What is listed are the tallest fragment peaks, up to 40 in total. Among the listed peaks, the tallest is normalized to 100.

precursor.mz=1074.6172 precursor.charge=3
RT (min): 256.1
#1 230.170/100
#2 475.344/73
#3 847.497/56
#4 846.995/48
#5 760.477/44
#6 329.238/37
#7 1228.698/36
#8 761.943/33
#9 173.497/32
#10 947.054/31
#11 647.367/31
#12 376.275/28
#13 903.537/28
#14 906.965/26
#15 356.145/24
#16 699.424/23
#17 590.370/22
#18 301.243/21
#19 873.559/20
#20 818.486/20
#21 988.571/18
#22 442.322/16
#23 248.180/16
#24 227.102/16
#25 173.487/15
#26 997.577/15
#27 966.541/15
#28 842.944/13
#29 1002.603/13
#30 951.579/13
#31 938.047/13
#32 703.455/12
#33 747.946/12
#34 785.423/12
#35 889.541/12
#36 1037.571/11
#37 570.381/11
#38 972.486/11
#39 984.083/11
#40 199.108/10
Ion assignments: y2 475.34; y3 590.37; y4 703.46; y5 760.48; y6 873.56; y7 1002.60; y9 1228.70; b1 329.24; b2 442.32; b3 570.38; b4 699.42; b11++ 761.94; b12++ 818.49; b13++ 847.00; b14++ 903.54; b15++ 947.05; b16++ 997.58; b6-NH3 951.58; b15-H2O++ 938.05; b16-H2O++ 988.57; a1 301.24; internal-PT 199.11; internal-PE 227.10; internal-PEE 356.15; cleaved tag 230.17; b13++ isotope 847.50
Top hit: [TMT6plex]-VIQELRPTLNELGISTPEELGLDK[TMT6plex]V (almost certain)
Chemical formula: C138[13C]8H247N33[15N]2O45
Monoisotopic mass: 3220.8324 Da
Error: -0.8 ppm
Share of listed intensity explained: 75%
Backbone bonds with an ion: 16 of 24
From protein: Cytochrome c oxidase subunit 5A, mitochondrial (COX5A, A0A4X1TPC0)
Location: 128-152
Measured neutral mass: 3220.830 Da
Cleavage: one end was not made by the enzyme

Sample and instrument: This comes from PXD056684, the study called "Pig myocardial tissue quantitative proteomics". Species: Sus scrofa domesticus. Sample conditions: strain: Large White; material: myocardial tissue. Digested with trypsin. Fragmentation by HCD; spectra measured on Orbitrap Fusion.